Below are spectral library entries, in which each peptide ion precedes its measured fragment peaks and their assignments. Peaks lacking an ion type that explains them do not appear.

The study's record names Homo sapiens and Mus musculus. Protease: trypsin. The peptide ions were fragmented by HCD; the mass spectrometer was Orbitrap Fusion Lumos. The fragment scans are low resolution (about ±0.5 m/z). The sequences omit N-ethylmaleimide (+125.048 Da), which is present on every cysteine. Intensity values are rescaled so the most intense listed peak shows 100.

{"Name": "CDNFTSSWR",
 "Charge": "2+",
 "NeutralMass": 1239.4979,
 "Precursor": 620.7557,
 "ions": [[120.16, 40, "imm. F"], [159.15, 17, "imm. W"], [175.19, 39, "y1"], [344.14, 21, "b2"], [361.19, 22, "y2"], [430.27, 10, "a3 or y3-H2O"], [448.22, 51, "y3"], [449.17, 10, "y3+i"], [458.21, 23, "b3"], [535.29, 86, "y4"], [536.22, 30, "y4+i"], [605.26, 25, "b4"], [636.35, 100, "y5"], [637.32, 26, "y5+i"], [706.41, 14, "b5"], [766.40, 11, "y6-NH3"], [783.44, 50, "y6"], [784.36, 19, "y6+i"], [897.50, 21, "y7"]]}
Confidence in the match: confident, 99%

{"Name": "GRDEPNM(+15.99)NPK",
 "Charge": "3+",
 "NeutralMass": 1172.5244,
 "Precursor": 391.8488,
 "ions": [[214.11, 39, "b2"], [244.17, 63, "y2"], [329.12, 100, "b3"], [358.58, 41, "y6²⁺"], [440.20, 20, "b4-H2O"], [458.11, 82, "b4"], [459.22, 19, "b4+i"], [505.28, 42, "y4"]]}
Confidence in the match: confident, 99%

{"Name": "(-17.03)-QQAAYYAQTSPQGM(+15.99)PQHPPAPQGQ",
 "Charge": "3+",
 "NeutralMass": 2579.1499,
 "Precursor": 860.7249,
 "ions": [[204.10, 10, "y2"], [240.08, 18, "b2"], [283.10, 8, "a3"], [311.13, 81, "b3"], [354.21, 11, "a4"], [382.22, 100, "b4"], [429.21, 53, "y4"], [545.25, 62, "b5"], [546.29, 11, "b5+i"], [597.39, 11, "y6"], [694.40, 33, "y7"], [695.34, 19, "y7+i"], [708.31, 19, "b6"], [709.29, 9, "b6+i"], [743.44, 46, "y14²⁺"], [779.35, 11, "b7"], [786.94, 8, "y15²⁺"], [831.44, 14, "y8"], [1056.54, 51, "y10"], [1485.79, 15, "y14"], [1486.68, 13, "y14+i"]]}
Confidence in the match: confident, 99%

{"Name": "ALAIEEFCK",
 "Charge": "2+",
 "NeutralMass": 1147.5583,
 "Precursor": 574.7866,
 "ions": [[120.12, 14, "imm. F"], [129.13, 9, "y1-H2O"], [147.14, 11, "y1"], [157.12, 100, "a2"], [185.15, 59, "b2"], [256.21, 19, "b3"], [375.15, 18, "y2"], [376.18, 6, "y2+i"], [522.24, 20, "y3"], [523.26, 9, "y3+i"], [633.28, 6, "y4-H2O"], [651.27, 18, "y4"], [762.28, 7, "y5-H2O"], [774.43, 9, "b7"], [780.37, 41, "y5"], [781.39, 15, "y5+i"], [893.46, 27, "y6"], [894.44, 12, "y6+i"], [964.48, 74, "y7"], [965.47, 35, "y7+i"]]}
Confidence in the match: confident, 99%

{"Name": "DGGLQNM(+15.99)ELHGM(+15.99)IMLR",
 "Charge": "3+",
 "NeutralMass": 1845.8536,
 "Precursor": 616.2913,
 "ions": [[173.07, 48, "b2"], [175.08, 50, "y1"], [230.16, 100, "b3"], [343.12, 27, "b4"], [419.24, 19, "y3"], [437.37, 25, "y7²⁺"], [471.22, 26, "b5"], [610.46, 39, "p-H2O³⁺"], [632.07, 49, "y10²⁺"], [689.05, 88, "y11²⁺"], [736.35, 47, "y6"], [752.62, 32, "y12²⁺"], [809.48, 57, "y13²⁺"], [873.54, 30, "y7"]]}
Confidence in the match: probable, 85%
Alternatives: DGGLQNM(+15.99)ELHGMIM(+15.99)LR (unlikely, 15%)